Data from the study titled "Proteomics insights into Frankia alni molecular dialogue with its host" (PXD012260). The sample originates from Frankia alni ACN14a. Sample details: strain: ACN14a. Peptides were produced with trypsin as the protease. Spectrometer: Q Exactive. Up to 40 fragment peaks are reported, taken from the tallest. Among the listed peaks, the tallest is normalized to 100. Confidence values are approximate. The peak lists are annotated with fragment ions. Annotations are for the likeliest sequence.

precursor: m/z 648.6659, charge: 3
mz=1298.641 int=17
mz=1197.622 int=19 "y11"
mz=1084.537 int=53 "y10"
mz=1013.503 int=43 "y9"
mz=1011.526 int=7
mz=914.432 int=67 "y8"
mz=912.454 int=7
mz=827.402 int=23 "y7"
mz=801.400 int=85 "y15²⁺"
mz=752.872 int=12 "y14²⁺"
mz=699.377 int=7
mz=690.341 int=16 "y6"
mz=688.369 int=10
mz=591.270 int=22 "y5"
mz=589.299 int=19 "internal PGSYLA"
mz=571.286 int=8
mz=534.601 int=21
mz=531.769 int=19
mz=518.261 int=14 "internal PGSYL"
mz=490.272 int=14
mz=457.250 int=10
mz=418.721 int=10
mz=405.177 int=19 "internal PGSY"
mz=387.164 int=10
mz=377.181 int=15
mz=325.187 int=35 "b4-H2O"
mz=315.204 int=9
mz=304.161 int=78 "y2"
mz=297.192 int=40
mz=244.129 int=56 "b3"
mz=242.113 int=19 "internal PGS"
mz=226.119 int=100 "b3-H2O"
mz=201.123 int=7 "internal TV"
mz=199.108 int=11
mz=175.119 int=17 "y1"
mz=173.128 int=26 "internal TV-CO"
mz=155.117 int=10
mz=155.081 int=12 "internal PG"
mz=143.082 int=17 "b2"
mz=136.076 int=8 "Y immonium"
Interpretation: AATVPGSYLAVSHVTADER [secure, 99%]
PTMs: none | Chemical formula: C84H134N24O29 | Precursor mass error: +0.5 ppm | Share of listed intensity explained: 77% | Source protein: S-adenosyl methyltransferase (FRAAL1638, Q0RQ83) | Position in protein: 180-198 | Protein's organism: Frankia alni | Observed mass: 1942.976 Da | Residues the ladder does not order: G6-Y8, T15-D17